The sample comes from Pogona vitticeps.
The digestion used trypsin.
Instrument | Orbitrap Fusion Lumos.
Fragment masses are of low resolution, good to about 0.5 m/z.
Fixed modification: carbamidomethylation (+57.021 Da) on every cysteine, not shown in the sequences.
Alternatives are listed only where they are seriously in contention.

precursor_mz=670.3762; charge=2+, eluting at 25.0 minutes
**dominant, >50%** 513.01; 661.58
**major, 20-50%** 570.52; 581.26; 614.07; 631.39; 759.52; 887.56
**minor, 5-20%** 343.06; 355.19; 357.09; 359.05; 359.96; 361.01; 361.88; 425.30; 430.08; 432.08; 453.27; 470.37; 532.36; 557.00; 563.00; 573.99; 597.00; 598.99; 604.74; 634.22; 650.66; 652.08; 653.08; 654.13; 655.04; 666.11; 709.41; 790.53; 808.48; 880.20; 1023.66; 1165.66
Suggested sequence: ISDHQKVSKAAR
Certainty: 0.99
Close rivals: nothing close
Chemical formula: C56H98N20O18
Calculated monoisotopic mass: 1338.7368 Da
Share of listed intensity explained: 70%
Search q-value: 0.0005
Stretches of unproven order: S8-K9
Fragment matches:
- 355.19: b(6)²⁺
- 425.30: a(4)
- 453.27: b(4)
- 513.01: y(9)²⁺
- 532.36: y(5)
- 570.52: y(10)²⁺
- 581.26: b(5)
- 614.07: y(11)²⁺
- 631.39: y(6)
- 661.58: p-H2O²⁺
- 709.41: b(6)
- 759.52: y(7)
- 790.53: b(7)-H2O
- 808.48: b(7)
- 887.56: y(8)
- 1023.66: b(9)
- 1165.66: b(11)